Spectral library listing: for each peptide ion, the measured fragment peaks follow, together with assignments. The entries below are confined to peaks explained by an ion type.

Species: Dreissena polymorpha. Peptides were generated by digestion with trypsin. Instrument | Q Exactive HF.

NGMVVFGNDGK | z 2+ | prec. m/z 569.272
84.081 41 imm. K-NH3
87.056 16 a(1)
88.040 8 imm. D
104.053 71 imm. M
120.081 30 imm. F
129.102 95 y(1)-H2O
130.086 14 y(1)-NH3
144.077 14 a(2)
147.113 17 y(1)
171.149 7 int(VV-CO)
172.071 73 b(2)
186.123 7 y(2)-H2O
199.144 6 int(VV)
204.135 31 y(2)
275.116 7 a(3)
285.102 6 b(3)-H2O
286.087 20 b(3)-NH3
303.112 100 b(3)
319.161 16 y(3)
385.151 7 b(4)-NH3
402.181 8 b(4)
433.204 8 y(4)
434.164 5 int(FGND)
490.226 45 y(5)
619.282 7 y(6)-H2O
637.295 71 y(6)
736.361 62 y(7)
835.433 27 y(8)
966.473 5 y(9)
Assignment confidence: firm, 99%

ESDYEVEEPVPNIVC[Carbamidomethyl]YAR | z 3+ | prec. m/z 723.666
158.092 2 y(1)-NH3
169.134 16 int(PV-CO)
175.119 12 y(1)
184.108 7 int(PN-CO)
197.129 9 int(PV)
199.071 2 b(2)-H2O
201.124 8 int(EV-CO)
212.103 43 int(PN)
229.118 8 int(EV)
241.082 5 int(EE-H2O)
246.156 3 y(2)
251.102 5 int(DY-CO)
259.092 12 int(EE)
279.097 4 int(DY)
293.113 17 int(YE)
314.098 5 b(3)-H2O
325.187 18 int(PNI)
332.110 5 b(3)
340.152 3 int(EVE-H2O)
356.146 4 int(EEP)
358.161 5 int(EVE)
392.188 7 y(3)-NH3
408.140 7 int(DYE)
409.218 6 y(3)
424.257 5 int(VPNI)
467.178 4 a(4)
477.164 9 b(4)-H2O
495.172 7 b(4)
496.753 16 y(8)^2
552.223 2 y(4)-NH3
569.250 29 y(4)
606.203 10 b(5)-H2O
624.211 9 b(5)
668.320 39 y(5)
705.275 5 b(6)-H2O
781.404 23 y(6)
834.317 2 b(7)-H2O
852.329 6 b(7)
878.411 4 y(7)-NH3
895.444 24 y(7)
975.475 7 y(8)-NH3
981.368 5 b(8)
992.500 100 y(8)
1188.617 8 y(10)
Assignment confidence: firm, 99%